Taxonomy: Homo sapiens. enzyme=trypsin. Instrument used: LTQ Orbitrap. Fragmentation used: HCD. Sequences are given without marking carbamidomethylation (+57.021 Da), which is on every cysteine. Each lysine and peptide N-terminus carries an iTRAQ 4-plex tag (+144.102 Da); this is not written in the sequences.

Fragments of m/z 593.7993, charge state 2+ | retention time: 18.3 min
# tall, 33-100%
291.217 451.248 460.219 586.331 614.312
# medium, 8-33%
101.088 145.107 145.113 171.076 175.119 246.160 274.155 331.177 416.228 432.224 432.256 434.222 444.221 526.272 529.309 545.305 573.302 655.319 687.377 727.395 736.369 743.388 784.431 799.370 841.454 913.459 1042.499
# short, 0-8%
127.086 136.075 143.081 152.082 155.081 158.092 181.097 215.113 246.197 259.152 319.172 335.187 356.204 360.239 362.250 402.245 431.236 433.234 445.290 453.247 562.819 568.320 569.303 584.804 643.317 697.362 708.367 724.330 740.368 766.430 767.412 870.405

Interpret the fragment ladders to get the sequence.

At charge 2+, a precursor m/z of 593.7993 gives a neutral mass of 1185.584 Da.

y series, C-terminal residue first, counted from water plus a proton (19.018):
y1 291.217: +272.199 = K(+144.10)
y2 451.248: +160.031 = C(+57.02)
y3 614.312: +163.064 = Y
y4 727.395: +113.083 = L/I
y ion 913.459: +186.064 = a mass that would fit W, or A + D, or E + G
Last y ion to MH+: 273.13 = E with the terminal +144.10

Series: b; read from: N-terminus; start: a proton (1.007):
b1 274.155: +273.148 = E with the terminal +144.10
b2 331.177: +57.022 = G
b3 460.219: +129.042 = E
b4 573.302: +113.083 = L/I
b5 736.369: +163.067 = Y
Last b -> MH+ - H2O (whole peptide): 432.21 = a mass that would fit C(+57.02) + K(+144.10)

Result: EGEIYCK, 1185.594 Da (calculated). The ladders do not distinguish L from I.

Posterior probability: 99%
Ion assignments: imm Y = 136.075 | a1 = 246.160 | b1 = 274.155 | y1 = 291.217 | b2 = 331.177 | a3 = 432.224 | y2-H2O = 433.234 | y2-NH3 = 434.222 | y2 = 451.248 | b3 = 460.219 | a4 = 545.305 | b4 = 573.302 | precursor-H2O(2+) = 584.804 | y3 = 614.312 | y4 = 727.395 | b5 = 736.369 | y6 = 913.459